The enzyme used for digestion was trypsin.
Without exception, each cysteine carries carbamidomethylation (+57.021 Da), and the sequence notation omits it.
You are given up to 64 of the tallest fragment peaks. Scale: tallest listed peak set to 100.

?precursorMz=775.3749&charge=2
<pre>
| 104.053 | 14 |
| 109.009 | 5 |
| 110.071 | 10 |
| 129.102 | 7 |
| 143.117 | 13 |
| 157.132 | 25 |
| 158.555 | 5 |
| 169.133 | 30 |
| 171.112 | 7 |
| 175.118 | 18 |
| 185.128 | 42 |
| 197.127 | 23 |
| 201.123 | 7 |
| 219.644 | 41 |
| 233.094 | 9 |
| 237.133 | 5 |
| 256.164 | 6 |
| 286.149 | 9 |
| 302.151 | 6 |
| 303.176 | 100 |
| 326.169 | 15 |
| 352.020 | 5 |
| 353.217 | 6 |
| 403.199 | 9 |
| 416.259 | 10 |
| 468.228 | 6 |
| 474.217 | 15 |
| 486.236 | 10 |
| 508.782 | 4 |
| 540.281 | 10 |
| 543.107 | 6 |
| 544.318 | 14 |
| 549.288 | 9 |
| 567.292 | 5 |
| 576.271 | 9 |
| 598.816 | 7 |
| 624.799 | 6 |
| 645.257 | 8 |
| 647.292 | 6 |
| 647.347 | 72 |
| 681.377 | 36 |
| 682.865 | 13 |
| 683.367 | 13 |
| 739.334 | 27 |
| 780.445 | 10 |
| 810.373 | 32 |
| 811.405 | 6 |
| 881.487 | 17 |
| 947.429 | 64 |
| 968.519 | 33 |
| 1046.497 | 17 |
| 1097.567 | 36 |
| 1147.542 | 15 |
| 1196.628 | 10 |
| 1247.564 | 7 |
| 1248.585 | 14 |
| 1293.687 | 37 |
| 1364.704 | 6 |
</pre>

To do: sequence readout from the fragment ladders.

With a charge of 2+, the precursor at m/z 775.3749 amounts to 1548.735 Da as a neutral molecule.

y series, C-terminal end first, starting from the mass of water plus a proton (19.018):
y1 175.118: +156.100 = R
y2 303.176: +128.058 = Q
y? 576.271: +273.095 = a gap that may be C(+57.02) + L/I, or S + W (this step gives no order)
y? 739.334: +163.063 = Y
y? 810.373: +71.039 = A
y? 947.429: +137.056 = H
y? 1046.497: +99.068 = V
y? 1147.542: +101.045 = T
y? 1248.585: +101.043 = T
MH+ minus the last y ion: 301.16 = a stretch of undetermined residues

b ions in order from the N-terminus, measured from a proton (1.007):
b2 171.112: +170.105 = a gap that may be A + V, or G + L/I (this step gives no order)
b3 302.151: +131.039 = M
b4 403.199: +101.048 = T
b? 811.405: +408.206 = a stretch of undetermined residues
b? 1247.564: +436.159 = a stretch of undetermined residues
From the final b ion to the full peptide (MH+, water subtracted): 284.17 = a gap that may be Q + R (this step gives no order)

The steps fix <170.105>MTTVHAY<273.095>QR, where a mass stands for residues that they leave open.

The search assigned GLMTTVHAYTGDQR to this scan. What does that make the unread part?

The gap of 170.105 is GL, calculated 170.106.
The gap of 273.095 is TGD, calculated 273.096.
Its calculated mass is 1548.735 Da, and the precursor gives 1548.735.

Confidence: 99%
Peak labels: 104.05 = M immonium; 110.07 = H immonium; 143.12 = a2; 171.11 = b2; 175.12 = y1; 201.12 = internal-TV; 233.09 = internal-MT; 237.13 = internal-VH; 286.15 = y2-NH3; 302.15 = b3; 303.18 = y2; 403.20 = b4; 474.22 = y8++; 486.24 = b5-H2O; 576.27 = y5; 624.80 = y11++; 739.33 = y6; 810.37 = y7; 811.41 = b8; 947.43 = y8; 1046.50 = y9; 1147.54 = y10; 1247.56 = b12; 1248.59 = y11